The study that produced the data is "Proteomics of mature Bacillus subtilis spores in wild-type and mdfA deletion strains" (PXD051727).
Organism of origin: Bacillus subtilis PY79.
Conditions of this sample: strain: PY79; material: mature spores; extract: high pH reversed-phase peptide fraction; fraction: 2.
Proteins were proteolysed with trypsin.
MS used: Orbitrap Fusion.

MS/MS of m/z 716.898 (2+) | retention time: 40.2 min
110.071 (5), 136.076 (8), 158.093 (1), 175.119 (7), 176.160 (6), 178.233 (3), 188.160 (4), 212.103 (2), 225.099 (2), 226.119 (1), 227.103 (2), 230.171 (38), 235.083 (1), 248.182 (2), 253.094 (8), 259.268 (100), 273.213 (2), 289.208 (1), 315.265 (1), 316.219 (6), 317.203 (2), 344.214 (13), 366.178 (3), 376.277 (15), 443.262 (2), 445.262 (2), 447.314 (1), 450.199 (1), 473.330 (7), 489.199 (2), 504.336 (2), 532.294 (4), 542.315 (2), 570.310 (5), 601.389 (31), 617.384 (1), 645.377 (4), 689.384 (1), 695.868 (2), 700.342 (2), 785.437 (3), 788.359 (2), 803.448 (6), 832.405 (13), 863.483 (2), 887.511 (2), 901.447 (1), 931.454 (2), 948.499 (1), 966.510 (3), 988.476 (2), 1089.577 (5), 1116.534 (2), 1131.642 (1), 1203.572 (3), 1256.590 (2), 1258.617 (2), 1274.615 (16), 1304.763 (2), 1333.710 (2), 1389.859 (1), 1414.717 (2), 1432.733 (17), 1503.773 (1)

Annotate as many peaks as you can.
376.277: y1+ | 504.336: y2+ | 601.389: y3+ | 863.483: y5+ | 1089.577: y7+ | 344.214: b1+ | 570.310: b3+ | 832.405: b5+ | 316.219: a1+ | 542.315: a3+ | 489.199: internal PEFD | 230.171: intact tag

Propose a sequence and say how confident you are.
1. [TMT6plex]-NPEFDPQK[TMT6plex] [firm]

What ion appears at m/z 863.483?
You are looking at y5+ at m/z 863.483, which corresponds to the last 5 residues (FDPQK), charge 1+.